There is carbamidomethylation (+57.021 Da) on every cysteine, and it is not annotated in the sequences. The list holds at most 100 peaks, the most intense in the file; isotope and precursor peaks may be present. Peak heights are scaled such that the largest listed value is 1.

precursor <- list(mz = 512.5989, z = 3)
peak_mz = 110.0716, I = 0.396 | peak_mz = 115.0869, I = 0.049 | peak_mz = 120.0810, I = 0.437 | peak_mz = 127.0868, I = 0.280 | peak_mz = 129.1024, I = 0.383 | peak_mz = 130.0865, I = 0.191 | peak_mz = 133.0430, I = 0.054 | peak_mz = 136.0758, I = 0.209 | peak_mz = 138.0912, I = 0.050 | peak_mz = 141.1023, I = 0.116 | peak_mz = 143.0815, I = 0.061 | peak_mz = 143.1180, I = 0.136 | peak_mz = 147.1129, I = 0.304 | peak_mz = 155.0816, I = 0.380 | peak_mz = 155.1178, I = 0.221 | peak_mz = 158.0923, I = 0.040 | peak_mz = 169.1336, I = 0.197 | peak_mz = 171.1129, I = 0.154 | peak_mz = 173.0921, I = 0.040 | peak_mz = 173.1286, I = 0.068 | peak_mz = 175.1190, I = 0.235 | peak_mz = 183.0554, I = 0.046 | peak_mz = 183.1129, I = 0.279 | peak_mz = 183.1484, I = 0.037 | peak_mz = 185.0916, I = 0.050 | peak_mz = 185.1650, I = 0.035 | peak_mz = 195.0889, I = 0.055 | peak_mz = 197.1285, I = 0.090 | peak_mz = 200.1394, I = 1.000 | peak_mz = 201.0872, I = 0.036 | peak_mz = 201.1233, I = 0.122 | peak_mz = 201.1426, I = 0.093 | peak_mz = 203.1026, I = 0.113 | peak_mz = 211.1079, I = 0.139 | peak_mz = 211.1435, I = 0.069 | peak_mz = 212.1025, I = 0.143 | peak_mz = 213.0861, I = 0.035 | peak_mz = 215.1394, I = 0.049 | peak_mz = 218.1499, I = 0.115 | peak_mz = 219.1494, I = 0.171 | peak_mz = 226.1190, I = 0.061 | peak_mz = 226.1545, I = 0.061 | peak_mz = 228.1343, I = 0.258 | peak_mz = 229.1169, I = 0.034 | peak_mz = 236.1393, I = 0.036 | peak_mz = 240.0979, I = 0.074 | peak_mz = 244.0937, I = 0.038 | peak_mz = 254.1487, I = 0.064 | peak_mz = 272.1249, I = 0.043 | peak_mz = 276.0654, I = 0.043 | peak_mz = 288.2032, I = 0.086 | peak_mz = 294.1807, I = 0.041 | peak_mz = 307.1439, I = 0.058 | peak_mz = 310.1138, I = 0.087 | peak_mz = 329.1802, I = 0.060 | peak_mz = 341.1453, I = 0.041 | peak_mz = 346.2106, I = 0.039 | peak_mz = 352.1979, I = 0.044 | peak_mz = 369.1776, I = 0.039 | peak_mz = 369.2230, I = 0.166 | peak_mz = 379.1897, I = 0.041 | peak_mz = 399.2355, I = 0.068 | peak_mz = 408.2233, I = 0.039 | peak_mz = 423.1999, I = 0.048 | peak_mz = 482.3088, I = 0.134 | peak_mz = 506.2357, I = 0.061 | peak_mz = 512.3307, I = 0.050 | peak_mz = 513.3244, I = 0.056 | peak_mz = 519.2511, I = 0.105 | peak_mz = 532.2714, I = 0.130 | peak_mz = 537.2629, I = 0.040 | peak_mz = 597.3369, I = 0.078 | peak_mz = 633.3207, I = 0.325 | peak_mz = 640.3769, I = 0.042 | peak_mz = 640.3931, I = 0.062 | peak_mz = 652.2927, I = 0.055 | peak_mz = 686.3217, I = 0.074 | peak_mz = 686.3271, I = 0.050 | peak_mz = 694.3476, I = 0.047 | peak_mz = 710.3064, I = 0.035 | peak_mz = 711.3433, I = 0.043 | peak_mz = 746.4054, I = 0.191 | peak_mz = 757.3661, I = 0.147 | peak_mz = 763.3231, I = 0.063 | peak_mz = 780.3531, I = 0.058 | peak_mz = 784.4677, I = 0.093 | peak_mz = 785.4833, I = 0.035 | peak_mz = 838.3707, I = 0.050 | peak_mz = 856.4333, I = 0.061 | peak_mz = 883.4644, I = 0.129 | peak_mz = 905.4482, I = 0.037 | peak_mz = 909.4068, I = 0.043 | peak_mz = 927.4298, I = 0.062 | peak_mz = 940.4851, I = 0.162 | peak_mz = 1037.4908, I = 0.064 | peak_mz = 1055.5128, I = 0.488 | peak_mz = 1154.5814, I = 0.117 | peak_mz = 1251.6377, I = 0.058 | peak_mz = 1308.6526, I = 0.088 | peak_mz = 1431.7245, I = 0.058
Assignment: NLGPVN[Deamidated]GHLTGEQAK
Posterior probability: 99%
Modifications: deamidation on N6
Formula: C65H106N20O23
Calculated monoisotopic mass: 1534.7740 Da
Precursor mass error: +0.6 ppm
Backbone bonds with an ion: 12 of 14
Precursor neutral mass: 1534.775 Da
Fragment annotation: 147.1129: y1 | 218.1499: y2 | 346.2106: y3 | 532.2714: y5 | 633.3207: y6 | 746.4054: y7 | 883.4644: y8 | 940.4851: y9 | 1055.5128: y10 | 1154.5814: y11 | 1251.6377: y12 | 1308.6526: y13 | 228.1343: b2 | 129.1024: y1-H2O | 130.0865: y1-NH3 | 201.1233: y2-NH3 | 329.1802: y3-NH3 | 519.2511: y10-H2O++ | 211.1079: b2-NH3 | 200.1394: a2 | 254.1487: internal GPV | 272.1249: internal VN[Deamidated]G | 310.1138: internal N[Deamidated]GH | 352.1979: internal HLT | 369.1776: internal GPVN[Deamidated] | 423.1999: internal N[Deamidated]GHL | 506.2357: internal PVN[Deamidated]GH | 110.0716: Imm-H | 201.1426: a2 iso1

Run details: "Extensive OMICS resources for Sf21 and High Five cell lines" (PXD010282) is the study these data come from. The study covers Spodoptera frugiperda and Trichoplusia ni. Conditions of this sample: strain: Sf21; material: cells; extract: tryptic peptides, high pH reversed-phase prefractionated; method: MaxQuant Andromeda peak list, HCD FTMS. enzyme=trypsin. These are deconvoluted peaks, so an ion of higher charge, the precursor included, can appear at its 1+ m/z.